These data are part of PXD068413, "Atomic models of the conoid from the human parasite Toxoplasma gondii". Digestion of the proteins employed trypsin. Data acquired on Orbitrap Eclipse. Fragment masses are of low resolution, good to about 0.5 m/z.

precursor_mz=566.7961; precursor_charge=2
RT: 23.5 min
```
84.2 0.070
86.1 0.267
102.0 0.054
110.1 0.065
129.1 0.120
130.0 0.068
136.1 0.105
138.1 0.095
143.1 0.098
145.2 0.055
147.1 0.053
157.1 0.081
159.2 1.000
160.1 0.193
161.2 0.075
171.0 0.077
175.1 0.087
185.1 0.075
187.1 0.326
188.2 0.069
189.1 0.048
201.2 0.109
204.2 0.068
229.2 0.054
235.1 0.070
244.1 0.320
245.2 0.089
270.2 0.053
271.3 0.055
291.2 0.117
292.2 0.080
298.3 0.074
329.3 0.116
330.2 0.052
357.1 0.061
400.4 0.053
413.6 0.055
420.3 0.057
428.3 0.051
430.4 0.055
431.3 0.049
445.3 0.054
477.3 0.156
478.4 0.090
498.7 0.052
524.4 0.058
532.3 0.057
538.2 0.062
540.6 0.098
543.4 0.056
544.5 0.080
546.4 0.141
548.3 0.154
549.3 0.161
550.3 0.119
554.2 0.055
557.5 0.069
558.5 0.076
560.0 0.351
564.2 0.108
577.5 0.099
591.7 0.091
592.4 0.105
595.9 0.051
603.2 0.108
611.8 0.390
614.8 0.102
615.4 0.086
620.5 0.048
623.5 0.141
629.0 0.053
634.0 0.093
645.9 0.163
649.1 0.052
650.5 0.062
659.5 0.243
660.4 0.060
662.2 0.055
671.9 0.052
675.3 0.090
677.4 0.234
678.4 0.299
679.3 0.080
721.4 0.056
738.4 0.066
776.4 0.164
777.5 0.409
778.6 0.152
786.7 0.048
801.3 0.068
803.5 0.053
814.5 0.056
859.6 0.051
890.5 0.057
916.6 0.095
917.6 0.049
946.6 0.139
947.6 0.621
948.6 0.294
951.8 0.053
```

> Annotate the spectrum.
86.1 Imm-L/I, 129.1 y1-H2O+, 147.1 y1+, 159.2 a2+, 187.1 b2+, 204.2 y2+, 244.1 b3+, 291.2 y3+, 329.3 a4+, 420.3 y4+, 428.3 a5+, 445.3 y9++, 477.3 y5+, 548.3 y6+, 677.4 y7+, 776.4 y8+, 814.5 a9+, 946.6 y10+

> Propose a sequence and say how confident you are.
1. SVGLVEAGESGK (very high)

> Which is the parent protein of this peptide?
Proteophosphoglycan ppg4, related (TGME49_224540, S8F0G0), residues 2344 to 2355.

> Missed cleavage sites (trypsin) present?
None present.

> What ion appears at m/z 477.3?
m/z 477.3 represents y5+, namely the last 5 residues (GESGK), charge 1+.